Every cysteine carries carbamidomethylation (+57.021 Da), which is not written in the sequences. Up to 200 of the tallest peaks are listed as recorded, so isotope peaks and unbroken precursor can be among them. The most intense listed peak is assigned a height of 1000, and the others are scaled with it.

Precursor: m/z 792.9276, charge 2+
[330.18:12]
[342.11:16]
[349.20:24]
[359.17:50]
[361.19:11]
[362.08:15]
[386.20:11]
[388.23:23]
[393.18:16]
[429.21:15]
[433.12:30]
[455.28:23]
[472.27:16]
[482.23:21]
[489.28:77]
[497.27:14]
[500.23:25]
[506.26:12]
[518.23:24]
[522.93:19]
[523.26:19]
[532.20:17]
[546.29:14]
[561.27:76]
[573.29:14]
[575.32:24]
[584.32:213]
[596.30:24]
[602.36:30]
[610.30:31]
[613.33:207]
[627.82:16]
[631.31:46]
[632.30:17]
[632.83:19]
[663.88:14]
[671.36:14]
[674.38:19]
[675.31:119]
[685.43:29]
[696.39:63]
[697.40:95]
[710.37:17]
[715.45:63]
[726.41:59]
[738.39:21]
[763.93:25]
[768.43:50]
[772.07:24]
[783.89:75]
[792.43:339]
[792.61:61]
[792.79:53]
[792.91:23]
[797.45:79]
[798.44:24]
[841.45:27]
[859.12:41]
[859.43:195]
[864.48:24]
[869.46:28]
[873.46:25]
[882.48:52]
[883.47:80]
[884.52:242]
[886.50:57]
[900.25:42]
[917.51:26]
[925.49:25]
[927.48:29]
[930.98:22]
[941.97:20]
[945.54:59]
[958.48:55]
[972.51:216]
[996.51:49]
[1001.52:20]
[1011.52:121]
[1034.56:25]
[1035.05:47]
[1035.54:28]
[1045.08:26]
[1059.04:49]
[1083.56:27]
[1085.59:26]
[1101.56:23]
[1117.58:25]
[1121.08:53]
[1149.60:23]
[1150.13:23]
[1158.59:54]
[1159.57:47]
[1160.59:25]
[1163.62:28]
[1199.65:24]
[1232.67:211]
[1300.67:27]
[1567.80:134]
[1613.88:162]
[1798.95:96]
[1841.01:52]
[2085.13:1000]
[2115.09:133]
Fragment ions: 393.18 y_3 +DMK | 561.27 y_5 +PA | 675.31 y_6 +N | 859.43 y_8 +AL | 972.51 y_9 +L | 1085.59 y_10 +L | 1199.65 y_11 +N | 1300.67 y_12 +T | 386.20 b_3 +(carb)-QLT | 613.33 b_5 +NL | 726.41 b_6 +L | 797.45 b_7 +A | 482.23 b_4-H2O | 596.30 b_5-NH3 | 792.91 precursor++
Assignment: (carb)-QLTNLLALNPADMK
How sure: 90%
Modifications: carbamylation on the N-terminus; Calculated monoisotopic mass: 1583.8341 Da; Backbone bonds with an ion: 9 of 13; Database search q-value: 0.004; From protein: Serine/threonine-protein kinase PLK (NEMVEDRAFT_v1g230033, A7SEP8)

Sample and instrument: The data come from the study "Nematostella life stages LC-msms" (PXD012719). Source species: Nematostella vectensis. Enzymatic digestion was performed using trypsin. The experiment used Q Exactive as its mass spectrometer. The peak lists were processed by MaxQuant, which moves fragments of known charge to their 1+ m/z.